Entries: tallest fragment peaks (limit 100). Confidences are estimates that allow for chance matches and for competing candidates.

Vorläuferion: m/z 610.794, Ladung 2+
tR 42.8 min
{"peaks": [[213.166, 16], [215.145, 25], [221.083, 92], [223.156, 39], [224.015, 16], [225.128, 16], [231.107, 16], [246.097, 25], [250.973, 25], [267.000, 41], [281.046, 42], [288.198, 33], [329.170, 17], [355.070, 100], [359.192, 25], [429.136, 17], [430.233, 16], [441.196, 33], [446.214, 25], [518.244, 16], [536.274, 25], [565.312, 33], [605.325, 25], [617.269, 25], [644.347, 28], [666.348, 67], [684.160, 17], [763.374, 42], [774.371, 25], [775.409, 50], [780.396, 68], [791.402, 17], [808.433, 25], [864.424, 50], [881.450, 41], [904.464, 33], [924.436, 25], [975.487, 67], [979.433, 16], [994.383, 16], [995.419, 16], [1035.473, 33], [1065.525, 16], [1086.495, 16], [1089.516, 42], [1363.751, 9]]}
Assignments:
288.198 y2
441.196 b4
565.312 y4
666.348 y5
763.374 y6-NH3
780.396 y6
864.424 y7-NH3
881.450 y7
Candidates: {"(-17.03)-QVETNTYNIR": 0.90}
Mods: cyclisation to pyroglutamate on the N-terminus

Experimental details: Organism(s): Oncorhynchus mykiss. Posterior intestinal mucosa scraped, pooled from 3 fish, lysed in urea/thiourea/CHAPS buffer, FASP digestion with trypsin/Lys-C, iRT peptides spiked; microflow C18 LC on TripleTOF 5600+, information-dependent acquisition (Top-40) for library, SWATH for quantification. Recorded for this sample: material: posterior intestinal mucosa; treatment: Yersinia ruckeri biotype 1 (CSF007-82) bath exposure; time: 3 days post exposure; extract: FASP tryptic digest. The peptides result from digestion with trypsin. Spectra from TripleTOF 5600.